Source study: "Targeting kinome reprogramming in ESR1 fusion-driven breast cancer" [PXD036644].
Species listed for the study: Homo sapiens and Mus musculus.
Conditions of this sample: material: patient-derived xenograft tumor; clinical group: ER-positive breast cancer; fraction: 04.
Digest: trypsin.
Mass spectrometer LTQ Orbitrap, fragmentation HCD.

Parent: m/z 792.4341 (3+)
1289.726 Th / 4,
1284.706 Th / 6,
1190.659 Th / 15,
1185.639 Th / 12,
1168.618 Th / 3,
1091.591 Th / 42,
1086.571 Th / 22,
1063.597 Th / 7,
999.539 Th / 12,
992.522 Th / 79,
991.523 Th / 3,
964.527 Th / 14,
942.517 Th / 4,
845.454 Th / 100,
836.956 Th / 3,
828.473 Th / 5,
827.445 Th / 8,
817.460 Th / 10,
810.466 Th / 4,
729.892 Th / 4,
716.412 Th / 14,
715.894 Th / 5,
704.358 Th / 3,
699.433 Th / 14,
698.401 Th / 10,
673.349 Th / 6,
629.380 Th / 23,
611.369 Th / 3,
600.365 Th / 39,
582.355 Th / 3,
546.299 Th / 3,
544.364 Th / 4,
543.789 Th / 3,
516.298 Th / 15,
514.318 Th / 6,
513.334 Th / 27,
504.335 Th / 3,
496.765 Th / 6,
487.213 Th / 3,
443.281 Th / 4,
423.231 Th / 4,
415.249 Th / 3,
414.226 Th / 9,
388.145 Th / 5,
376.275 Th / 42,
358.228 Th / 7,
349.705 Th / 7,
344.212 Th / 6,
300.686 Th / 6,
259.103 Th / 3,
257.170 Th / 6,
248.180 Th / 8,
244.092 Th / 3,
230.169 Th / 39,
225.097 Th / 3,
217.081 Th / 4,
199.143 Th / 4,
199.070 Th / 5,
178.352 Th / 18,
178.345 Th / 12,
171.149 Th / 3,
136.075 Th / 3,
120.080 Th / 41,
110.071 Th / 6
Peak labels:
- 376.275: y1 +K(+229.16)
- 513.334: y2 +H
- 257.170: y2++
- 600.365: y3 +S
- 300.686: y3++
- 699.433: y4 +V
- 828.473: y5 +E
- 942.517: y6 +N
- 999.539: y7 +G
- 1086.571: y8 +S
- 543.789: y8++
- 1185.639: y9 +V
- 1284.706: y10 +V
- 358.228: b1 +(+229.16)-Q
- 415.249: b2 +G
- 516.298: b3 +T
- 629.380: b4 +L
- 716.412: b5 +S
- 845.454: b6 +E
- 992.522: b7 +F
- 1091.591: b8 +V
- 1190.659: b9 +V
- 1289.726: b10 +V
- 582.355: y3-H2O
- 810.466: y5-H2O
- 1168.618: y9-NH3
- 611.369: b4-H2O
- 698.401: b5-H2O
- 827.445: b6-H2O
- 817.460: a6
- 964.527: a7
- 1063.597: a8
- 171.149: VV-CO internal
- 199.070: SE-H2O internal
- 199.143: VV internal
- 217.081: SE internal
- 225.097: SH internal
- 244.092: NE internal
- 259.103: SGN internal
- 388.145: SGNE internal
- 110.071: imm. H
- 120.080: imm. F
- 230.169: whole tag
Match: (+229.16)-QGTLSEFVVVSGNEVSHK(+229.16)
Certainty: 0.99
Chemical formula: C99[13C]8H173N25[15N]2O33
Theoretical neutral mass: 2374.2898 Da
Precursor mass error: -3.9 ppm
Explained intensity: 85%
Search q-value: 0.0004
Measured neutral mass: 2374.280 Da
Residues the ladder does not order: none